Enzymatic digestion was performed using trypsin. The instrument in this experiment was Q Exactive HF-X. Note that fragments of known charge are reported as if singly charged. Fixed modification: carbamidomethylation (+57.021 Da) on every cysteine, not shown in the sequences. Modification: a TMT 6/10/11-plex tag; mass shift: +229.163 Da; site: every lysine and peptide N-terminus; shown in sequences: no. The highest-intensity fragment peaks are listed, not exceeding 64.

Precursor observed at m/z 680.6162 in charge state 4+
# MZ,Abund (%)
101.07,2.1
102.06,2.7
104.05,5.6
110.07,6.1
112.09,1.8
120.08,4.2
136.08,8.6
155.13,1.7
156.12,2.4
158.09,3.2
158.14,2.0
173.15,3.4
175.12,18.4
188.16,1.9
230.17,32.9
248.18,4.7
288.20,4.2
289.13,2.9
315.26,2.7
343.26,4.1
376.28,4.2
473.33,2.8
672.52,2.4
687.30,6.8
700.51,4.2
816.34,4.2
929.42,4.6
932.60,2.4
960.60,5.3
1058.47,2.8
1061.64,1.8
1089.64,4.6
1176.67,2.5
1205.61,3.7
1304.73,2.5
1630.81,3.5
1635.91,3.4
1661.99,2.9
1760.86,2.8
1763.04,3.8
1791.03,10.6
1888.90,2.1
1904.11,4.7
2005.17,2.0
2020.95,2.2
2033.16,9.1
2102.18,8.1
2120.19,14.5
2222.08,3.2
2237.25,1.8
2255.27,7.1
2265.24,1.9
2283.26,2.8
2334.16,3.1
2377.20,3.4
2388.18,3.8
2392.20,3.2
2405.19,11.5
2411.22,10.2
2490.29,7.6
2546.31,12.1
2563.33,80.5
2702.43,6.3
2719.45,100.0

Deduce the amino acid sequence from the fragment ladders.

Charge 4+ and m/z 680.6162 put the neutral mass of the precursor at 2718.436 Da.

y series, reading in from the C-terminus, initial value water plus a proton (19.018):
y1 175.12: +156.10 = R
y(n) 687.30: +512.18 = a gap of unknown composition
y(n) 816.34: +129.04 = E
y(n) 929.42: +113.08 = L/I
y(n) 1058.47: +129.05 = E
y(n) 1630.81: +572.34 = a gap of unknown composition
y(n) 1888.90: +258.09 = a mass that would fit E + E
y(n) 2377.20: +488.30 = a gap that may be K(+229.16) + M (this step gives no order)
Last y ion to MH+: 342.24 = L/I with the terminal +229.16

Here is the b series, read from the N-terminus and starting from a proton (1.007):
b1 343.26: +342.25 = L/I with the terminal +229.16
b2 700.51: +357.25 = K(+229.16)
b4 960.60: +260.09 = a gap that may be E + M (this step gives no order)
b5 1089.64: +129.04 = E
b6 1176.67: +87.03 = S
b7 1304.73: +128.06 = Q
b8 1661.99: +357.26 = K(+229.16)
b9 1791.03: +129.04 = E
b10 1904.11: +113.08 = L/I
b11 2033.16: +129.05 = E
b12 2120.19: +87.03 = S
b13 2283.26: +163.07 = Y
Last b ion to whole peptide (MH+, less water): 418.17 = a gap of unknown composition

From b 700.51, y 1888.90 and the neutral mass: 131.04 = M
From b 960.60, y 1888.90 and the neutral mass: 129.05 = E
From b 2283.26, y 175.12 and the neutral mass: 262.07 = a gap that may be D + M(+15.99), or M + M (this step gives no order)

Partial sequence: LKMEESQKELESY[262.07 Da]R. I and L are not distinguished.

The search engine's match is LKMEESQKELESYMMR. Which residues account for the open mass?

262.07 = MM (calculated 262.081)
The peptide's calculated mass is 2718.436 Da.

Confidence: 0.99
Fragment annotation: 101.07 (immonium Q), 102.06 (immonium E), 104.05 (immonium M), 112.09 (immonium R-NH3), 136.08 (immonium Y), 158.09 (y(1)-NH3), 175.12 (y(1)), 230.17 (intact tag), 289.13 (y(2)-NH3), 315.26 (a(1)), 343.26 (b(1)), 672.52 (a(2)), 687.30 (y(5)), 700.51 (b(2)), 816.34 (y(6)), 929.42 (y(7)), 932.60 (a(4)), 960.60 (b(4)), 1058.47 (y(8)), 1061.64 (a(5)), 1089.64 (b(5)), 1176.67 (b(6)), 1304.73 (b(7)), 1630.81 (y(11)), 1661.99 (b(8)), 1763.04 (a(9)), 1791.03 (b(9)), 1888.90 (y(13)), 1904.11 (b(10)), 2005.17 (a(11)), 2033.16 (b(11)), 2102.18 (b(12)-H2O), 2120.19 (b(12)), 2255.27 (a(13)), 2265.24 (b(13)-H2O), 2283.26 (b(13)), 2377.20 (y(15)), 2719.45 (prec)